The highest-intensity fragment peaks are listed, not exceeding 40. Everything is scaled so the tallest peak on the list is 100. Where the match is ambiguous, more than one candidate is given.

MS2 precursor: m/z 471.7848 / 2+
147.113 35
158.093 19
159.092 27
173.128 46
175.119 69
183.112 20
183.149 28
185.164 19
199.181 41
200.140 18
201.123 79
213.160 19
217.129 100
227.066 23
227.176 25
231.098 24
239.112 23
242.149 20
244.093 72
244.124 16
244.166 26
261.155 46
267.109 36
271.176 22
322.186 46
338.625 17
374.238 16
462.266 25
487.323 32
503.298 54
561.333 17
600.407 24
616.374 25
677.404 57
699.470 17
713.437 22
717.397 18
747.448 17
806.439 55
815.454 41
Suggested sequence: ENVILINK
Est. probability: 98%
Not ruled out: -
Molecular formula: C42H75N11O13
Calculated mass: 941.5546 Da
Bond coverage: 6 of 7
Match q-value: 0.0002
Assigned peaks:
y1+	147.113
b2-NH3+	227.066
b2+	244.093
y4++	244.166
y2+	261.155
y3+	374.238
y4+	487.323
y5+	600.407
y6+	699.470

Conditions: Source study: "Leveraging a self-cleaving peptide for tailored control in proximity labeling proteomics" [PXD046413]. The sample is from Homo sapiens. The sample: material: cells; extract: streptavidin pull-down of biotinylated proteins. The digesting enzyme was trypsin. Instrument used: Q Exactive HF. Fragment peaks have been charge-reduced to 1+ wherever their charge could be determined.